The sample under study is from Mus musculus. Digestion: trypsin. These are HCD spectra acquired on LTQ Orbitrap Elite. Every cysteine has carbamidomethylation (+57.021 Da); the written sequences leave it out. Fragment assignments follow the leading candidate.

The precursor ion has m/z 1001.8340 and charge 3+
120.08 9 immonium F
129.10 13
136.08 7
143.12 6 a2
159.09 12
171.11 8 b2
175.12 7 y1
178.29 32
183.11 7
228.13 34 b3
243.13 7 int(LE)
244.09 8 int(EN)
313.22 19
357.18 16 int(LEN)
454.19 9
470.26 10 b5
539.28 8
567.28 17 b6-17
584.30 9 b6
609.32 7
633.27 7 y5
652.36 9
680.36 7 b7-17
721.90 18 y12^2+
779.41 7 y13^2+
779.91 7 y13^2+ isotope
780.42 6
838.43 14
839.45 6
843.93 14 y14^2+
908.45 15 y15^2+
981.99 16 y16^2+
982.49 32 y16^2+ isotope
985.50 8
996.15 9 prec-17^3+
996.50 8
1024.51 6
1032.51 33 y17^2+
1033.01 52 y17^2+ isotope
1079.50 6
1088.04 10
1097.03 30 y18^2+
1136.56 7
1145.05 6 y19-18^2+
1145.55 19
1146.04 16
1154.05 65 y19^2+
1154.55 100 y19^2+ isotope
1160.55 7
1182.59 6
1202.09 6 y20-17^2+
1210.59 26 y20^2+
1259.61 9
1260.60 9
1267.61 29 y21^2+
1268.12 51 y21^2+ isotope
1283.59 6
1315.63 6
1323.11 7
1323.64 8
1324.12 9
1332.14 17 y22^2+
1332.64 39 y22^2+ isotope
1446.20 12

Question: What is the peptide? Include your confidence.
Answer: IGGLENLNETFEEDIIQSVLRPSNCR (confidence 0.99)

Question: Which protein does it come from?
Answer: Wings apart-like protein homolog (Wapl, Q65Z40), residues 277 to 302.

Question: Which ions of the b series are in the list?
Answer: b2, b3, b5 and b6.